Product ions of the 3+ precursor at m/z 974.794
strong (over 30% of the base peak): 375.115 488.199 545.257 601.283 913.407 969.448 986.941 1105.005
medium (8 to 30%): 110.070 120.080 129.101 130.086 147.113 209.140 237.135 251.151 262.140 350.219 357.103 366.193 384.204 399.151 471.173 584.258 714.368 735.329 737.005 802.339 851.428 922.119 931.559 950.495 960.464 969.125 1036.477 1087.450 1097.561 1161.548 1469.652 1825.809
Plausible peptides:
- (+43.01)-DSELLIHVFPC(+57.02)VPERPGMPC(+57.02)PGEDK (prob. 0.99)
Molecular formula: C126H196N34O40S3
Calculated mass: 2921.3510 Da
Cleavages seen: 14 of 24
Species: Homo sapiens
Precursor neutral mass: 2921.360 Da
Residues the ladder does not order: S2-E3, P10-V12, P13-R15, P16-M18, P19-C20, P21-E23
Explained peaks: 110.070 imm. H, 120.080 imm. F, 129.101 y1-H2O, 130.086 y1-NH3, 147.113 y1, 209.140 int(HV-CO), 237.135 int(HV), 251.151 int(IH), 262.140 y2, 350.219 int(IHV), 357.103 b3-H2O, 375.115 b3, 384.204 int(HVF), 399.151 int(PGED), 488.199 b4, 545.257 y5, 601.283 b5, 714.368 b6, 735.329 y13++, 802.339 y7, 851.428 b7, 913.407 y16++, 922.119 y24+++, 950.495 b8, 969.125 precursor-NH3+++, 986.941 y17++, 1036.477 y18++, 1087.450 y10, 1097.561 b9, 1105.005 y19++, 1161.548 y20++, 1469.652 y13, 1825.809 y16

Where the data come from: This sample is of Homo sapiens origin. Sample conditions: material: cell line; strain: SNU119. Digested with trypsin. Note that fragmentation was by HCD.